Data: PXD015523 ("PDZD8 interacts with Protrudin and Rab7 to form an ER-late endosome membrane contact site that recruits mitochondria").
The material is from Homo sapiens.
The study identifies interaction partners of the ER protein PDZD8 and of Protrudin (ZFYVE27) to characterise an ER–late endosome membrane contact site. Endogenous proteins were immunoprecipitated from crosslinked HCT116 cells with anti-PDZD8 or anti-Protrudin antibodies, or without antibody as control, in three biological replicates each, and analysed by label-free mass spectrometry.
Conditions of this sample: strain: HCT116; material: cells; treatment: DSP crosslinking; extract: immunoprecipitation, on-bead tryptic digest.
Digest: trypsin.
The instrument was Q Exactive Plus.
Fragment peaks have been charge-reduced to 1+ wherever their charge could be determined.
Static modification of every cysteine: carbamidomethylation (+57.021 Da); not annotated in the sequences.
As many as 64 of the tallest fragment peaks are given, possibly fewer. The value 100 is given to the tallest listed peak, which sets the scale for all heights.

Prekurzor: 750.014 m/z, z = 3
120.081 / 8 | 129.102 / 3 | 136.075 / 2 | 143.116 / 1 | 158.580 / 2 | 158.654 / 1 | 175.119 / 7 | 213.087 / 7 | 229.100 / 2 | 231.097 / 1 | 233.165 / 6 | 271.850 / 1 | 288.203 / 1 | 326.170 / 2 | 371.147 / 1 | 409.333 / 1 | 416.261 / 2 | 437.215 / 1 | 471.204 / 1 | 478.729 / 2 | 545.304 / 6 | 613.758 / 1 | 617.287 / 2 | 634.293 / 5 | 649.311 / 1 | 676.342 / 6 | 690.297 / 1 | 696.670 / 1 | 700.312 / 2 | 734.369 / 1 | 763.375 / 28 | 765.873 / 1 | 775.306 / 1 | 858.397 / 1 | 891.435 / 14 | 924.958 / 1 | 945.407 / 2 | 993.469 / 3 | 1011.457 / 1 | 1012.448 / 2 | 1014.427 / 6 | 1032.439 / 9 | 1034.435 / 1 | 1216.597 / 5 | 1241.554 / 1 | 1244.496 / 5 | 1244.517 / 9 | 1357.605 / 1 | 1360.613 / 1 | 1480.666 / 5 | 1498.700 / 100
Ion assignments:
175.119 → y1
288.203 → y2
416.261 → y3
545.304 → y4
676.342 → y5
763.375 → y6
891.435 → y7
1216.597 → y10
775.306 → b6
945.407 → b8
1032.439 → b9
1244.517 → b11
1357.605 → b12
437.215 → y7-18^2
1014.427 → b9-18
613.758 → b11-18^2
233.165 → a2
213.087 → internal-PD
326.170 → internal-PDL
120.081 → immonium F
What it could be:
* IFCCHGGLSPDLQSMEQIR (99%)
PTMs: only the fixed ones | Elemental formula: C94H150N28O30S3 | Bond coverage: 11 of 18 | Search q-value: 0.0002 | Order taken from the database: I1-G6, G7-L8, P10-D11